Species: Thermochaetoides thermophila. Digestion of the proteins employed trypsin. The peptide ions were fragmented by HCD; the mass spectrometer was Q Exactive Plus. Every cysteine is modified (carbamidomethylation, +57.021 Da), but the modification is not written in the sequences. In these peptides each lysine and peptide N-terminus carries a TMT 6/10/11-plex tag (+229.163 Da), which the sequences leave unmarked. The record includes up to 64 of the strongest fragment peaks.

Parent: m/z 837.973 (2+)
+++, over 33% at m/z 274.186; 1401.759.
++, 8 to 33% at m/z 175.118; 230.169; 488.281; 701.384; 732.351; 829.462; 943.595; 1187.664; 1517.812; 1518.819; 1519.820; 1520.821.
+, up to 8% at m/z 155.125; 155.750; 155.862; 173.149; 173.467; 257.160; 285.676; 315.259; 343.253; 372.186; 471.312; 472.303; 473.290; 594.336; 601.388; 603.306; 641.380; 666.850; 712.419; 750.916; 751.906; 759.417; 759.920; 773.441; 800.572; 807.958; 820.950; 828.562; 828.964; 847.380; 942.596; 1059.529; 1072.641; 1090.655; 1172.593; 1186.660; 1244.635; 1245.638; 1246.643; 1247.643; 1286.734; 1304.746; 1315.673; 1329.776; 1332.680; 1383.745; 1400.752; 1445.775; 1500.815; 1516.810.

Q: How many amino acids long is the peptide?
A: It has 10 residues.

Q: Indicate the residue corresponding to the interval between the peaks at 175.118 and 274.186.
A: Peak-to-peak difference 99.068; matches valine (V), residue mass 99.068.

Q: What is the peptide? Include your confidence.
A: LQKDEDVDVR, probability 99%

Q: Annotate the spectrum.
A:
  175.118 y1
  230.169 cleaved tag
  257.160 y2-NH3
  274.186 y2
  315.259 a1
  343.253 b1
  372.186 y3-NH3
  471.312 b2
  473.290 internal-KD
  488.281 y4
  594.336 b6++
  603.306 y5
  666.850 y9++
  701.384 b8++
  732.351 y6
  750.916 b9++
  800.572 a3
  828.562 b3
  828.964 precursor-H2O++
  829.462 precursor-NH3++
  847.380 y7
  943.595 b4
  1072.641 b5
  1187.664 b6
  1286.734 b7
  1315.673 y9-NH3
  1383.745 b8-H2O
  1401.759 b8
  1500.815 b9

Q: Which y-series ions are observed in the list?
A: y1, y2, y4, y5, y6, y7 and y9.

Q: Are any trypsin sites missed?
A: Number missed: 1, directly after K3.

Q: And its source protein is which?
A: Phosphatase PP2A regulatory subunit A/Splicing factor 3B subunit 1-like HEAT repeat domain-containing protein (CTHT_0026380, G0S6I9, Chaetomium thermophilum), residues 578 to 587.

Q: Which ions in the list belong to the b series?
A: b1, b2, b3, b4, b5, b6, b7, b8 and b9.